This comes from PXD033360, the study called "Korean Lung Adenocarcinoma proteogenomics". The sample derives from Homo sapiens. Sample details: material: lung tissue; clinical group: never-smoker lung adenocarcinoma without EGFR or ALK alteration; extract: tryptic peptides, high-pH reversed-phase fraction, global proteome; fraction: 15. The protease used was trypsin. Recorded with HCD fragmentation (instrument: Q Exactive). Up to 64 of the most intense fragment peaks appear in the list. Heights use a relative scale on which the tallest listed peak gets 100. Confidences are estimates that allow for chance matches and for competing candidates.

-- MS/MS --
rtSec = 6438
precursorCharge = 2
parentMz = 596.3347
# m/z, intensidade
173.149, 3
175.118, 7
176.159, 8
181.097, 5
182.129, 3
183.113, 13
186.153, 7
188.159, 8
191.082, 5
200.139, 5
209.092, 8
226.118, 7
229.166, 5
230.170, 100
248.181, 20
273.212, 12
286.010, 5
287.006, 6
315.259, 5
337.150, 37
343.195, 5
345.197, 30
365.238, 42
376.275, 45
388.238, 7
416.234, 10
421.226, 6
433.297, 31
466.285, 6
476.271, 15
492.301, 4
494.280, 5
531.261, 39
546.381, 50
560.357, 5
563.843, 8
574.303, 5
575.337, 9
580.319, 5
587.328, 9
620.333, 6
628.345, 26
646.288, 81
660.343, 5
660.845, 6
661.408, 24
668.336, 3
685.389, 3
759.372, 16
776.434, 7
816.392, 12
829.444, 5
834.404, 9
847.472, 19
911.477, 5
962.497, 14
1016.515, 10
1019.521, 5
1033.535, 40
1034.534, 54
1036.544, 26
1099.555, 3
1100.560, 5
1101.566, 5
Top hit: [TMT6plex]-DADDLGK[TMT6plex], 0.99
Mods: a TMT 6/10/11-plex tag on the N-terminus and a TMT 6/10/11-plex tag on K7; Formula: C45[13C]8H88N10[15N]2O18; Matched intensity: 48%; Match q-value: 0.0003; Organism: Homo sapiens; Observed mass: 1190.655 Da
Peak identities: [(230.170, "tag ion"), (646.288, "b4+"), (546.381, "y3+"), (376.275, "y1+"), (531.261, "b3+"), (433.297, "y2+"), (345.197, "b1+"), (661.408, "y4+"), (847.472, "y6+"), (759.372, "b5+"), (816.392, "b6+"), (416.234, "b2+"), (587.328, "p-H2O++"), (776.434, "y5+"), (388.238, "a2+")]